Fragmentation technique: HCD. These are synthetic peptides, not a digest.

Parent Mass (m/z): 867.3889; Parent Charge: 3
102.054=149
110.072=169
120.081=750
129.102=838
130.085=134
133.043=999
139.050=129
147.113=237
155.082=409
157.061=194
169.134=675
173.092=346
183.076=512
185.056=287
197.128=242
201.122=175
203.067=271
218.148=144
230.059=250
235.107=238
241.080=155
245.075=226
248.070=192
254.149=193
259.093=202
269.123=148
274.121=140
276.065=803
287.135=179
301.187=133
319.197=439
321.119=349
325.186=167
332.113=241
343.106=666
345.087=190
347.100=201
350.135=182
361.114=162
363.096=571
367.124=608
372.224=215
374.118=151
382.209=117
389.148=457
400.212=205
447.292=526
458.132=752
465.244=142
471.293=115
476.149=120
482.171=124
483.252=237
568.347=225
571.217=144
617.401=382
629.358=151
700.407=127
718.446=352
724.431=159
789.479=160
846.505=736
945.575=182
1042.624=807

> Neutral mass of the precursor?
2599.145 Da, which is the difference m/z − 1.00728 multiplied by 3.

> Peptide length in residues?
24 residues long.

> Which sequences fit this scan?
EAC[+57.0215]DLC[+57.0215]SDFSDEEPVGATGIKTAK, probability 0.99

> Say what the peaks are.
147.113: y1
218.148: y2
319.197: y3
447.292: y4
617.401: y6
718.446: y7
789.479: y8
846.505: y9
945.575: y10
1042.624: y11
361.114: b3
476.149: b4
129.102: y1-H2O
130.085: y1-NH3
201.122: y2-NH3
301.187: y3-H2O
183.076: b2-H2O
343.106: b3-H2O
458.132: b4-H2O
571.217: b5-H2O
102.054: a1
173.092: a2
169.134: internal PV-CO
185.056: internal SD-H2O
197.128: internal PV
203.067: internal SD
230.059: internal C[+57.0215]S-H2O
235.107: internal FS
241.080: internal EE-H2O
245.075: internal DE
248.070: internal C[+57.0215]S
254.149: internal PVG
259.093: internal EE
274.121: internal LC[+57.0215]
276.065: internal C[+57.0215]D
287.135: internal GATG
325.186: internal PVGA
345.087: internal C[+57.0215]SD-H2O
347.100: internal AC[+57.0215]D
350.135: internal SDF
363.096: internal C[+57.0215]SD
374.118: internal DEE
389.148: internal C[+57.0215]DL
483.252: internal PVGATG
120.081: imm F
133.043: imm C(cam)

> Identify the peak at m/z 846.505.
m/z 846.505 represents y9, namely the last 9 residues (GATGIKTAK), charge 1+.

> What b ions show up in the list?
b3 and b4.

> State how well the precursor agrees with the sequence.
Error +1.2 ppm vs. calculated m/z 867.3879.

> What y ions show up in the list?
y1, y2, y3, y4, y6, y7, y8, y9, y10 and y11.